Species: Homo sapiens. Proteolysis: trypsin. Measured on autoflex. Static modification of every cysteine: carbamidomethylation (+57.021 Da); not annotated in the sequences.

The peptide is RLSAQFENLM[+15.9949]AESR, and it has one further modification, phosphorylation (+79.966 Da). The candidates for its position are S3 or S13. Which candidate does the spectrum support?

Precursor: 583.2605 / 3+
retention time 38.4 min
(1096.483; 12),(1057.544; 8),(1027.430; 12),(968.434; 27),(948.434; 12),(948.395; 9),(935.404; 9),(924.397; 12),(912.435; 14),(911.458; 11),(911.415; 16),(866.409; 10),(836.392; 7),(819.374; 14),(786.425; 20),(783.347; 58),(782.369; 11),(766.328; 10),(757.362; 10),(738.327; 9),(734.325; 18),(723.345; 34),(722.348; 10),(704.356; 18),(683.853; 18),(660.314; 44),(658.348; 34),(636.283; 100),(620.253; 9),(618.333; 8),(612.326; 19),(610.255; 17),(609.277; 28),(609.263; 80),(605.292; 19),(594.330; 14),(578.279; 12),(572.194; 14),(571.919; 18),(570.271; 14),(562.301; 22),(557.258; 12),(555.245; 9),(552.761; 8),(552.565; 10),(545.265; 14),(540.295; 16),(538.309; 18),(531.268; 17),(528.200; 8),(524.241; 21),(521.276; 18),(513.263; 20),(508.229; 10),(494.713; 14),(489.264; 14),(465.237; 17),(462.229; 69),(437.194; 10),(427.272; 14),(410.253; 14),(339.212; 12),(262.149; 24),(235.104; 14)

The evidence from y4 at 462.229, y5 at 609.263 and b5 at 636.283 fits S3 and not S13. The modification is on S3: RLS[+79.9663]AQFENLM[+15.9949]AESR.

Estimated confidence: secure, 99%
Labelled peaks: {"262.149": "y2", "462.229": "y4", "609.263": "y5", "722.348": "y6", "836.392": "y7", "437.194": "b3", "508.229": "b4", "636.283": "b5", "783.347": "b6", "570.271": "b9++", "545.265": "y5-CH4SO", "658.348": "y6-CH4SO", "819.374": "y7-NH3", "948.395": "y8-NH3", "339.212": "b3-H3PO4", "410.253": "b4-H3PO4", "538.309": "b5-H3PO4", "766.328": "b6-NH3", "521.276": "b9-H3PO4++"}